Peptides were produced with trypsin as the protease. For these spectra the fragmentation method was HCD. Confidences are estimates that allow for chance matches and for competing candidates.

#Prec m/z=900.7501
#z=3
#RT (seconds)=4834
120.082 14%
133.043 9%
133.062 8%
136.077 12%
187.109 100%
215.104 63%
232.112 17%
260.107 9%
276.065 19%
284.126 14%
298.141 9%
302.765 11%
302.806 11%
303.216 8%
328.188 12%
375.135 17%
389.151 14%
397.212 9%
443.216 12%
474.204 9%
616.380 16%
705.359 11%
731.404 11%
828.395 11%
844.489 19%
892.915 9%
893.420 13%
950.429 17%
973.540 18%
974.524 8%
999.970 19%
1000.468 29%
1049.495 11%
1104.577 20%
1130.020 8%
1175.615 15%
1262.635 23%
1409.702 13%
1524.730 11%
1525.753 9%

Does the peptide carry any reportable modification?
The answer is yes: carbamidomethylation on C5.

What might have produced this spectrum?
DVLDC(cam)VVDEMDFSAMELDEALRK (firm, 99%)

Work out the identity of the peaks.
120.082 (imm. F), 133.043 (imm. C(cam)), 187.109 (a2), 215.104 (b2), 232.112 (internal C(cam)V-CO), 260.107 (internal C(cam)V), 276.065 (internal DC(cam)), 303.216 (y2), 328.188 (b3), 375.135 (internal DC(cam)V), 389.151 (internal LDC(cam)), 443.216 (b4), 474.204 (internal DC(cam)VV), 616.380 (y5), 705.359 (y12++), 731.404 (y6), 828.395 (y14++), 844.489 (y7), 892.915 (y15++), 893.420 (y15++ 13C), 950.429 (y16++), 973.540 (y8), 999.970 (y17++), 1000.468 (y17++ 13C), 1049.495 (y18++), 1104.577 (y9), 1175.615 (y10), 1262.635 (y11), 1409.702 (y12), 1524.730 (y13)

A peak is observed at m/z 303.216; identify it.
m/z 303.216 is due to y2, that is, the last 2 residues (RK), charge 1+.

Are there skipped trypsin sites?
1 missed: after R22.

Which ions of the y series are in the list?
y2, y5, y6, y7, y8, y9, y10, y11, y12, y13, y14, y15, y16, y17 and y18.

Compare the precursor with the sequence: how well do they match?
The computed m/z is 900.7449; the error is therefore +5.8 ppm.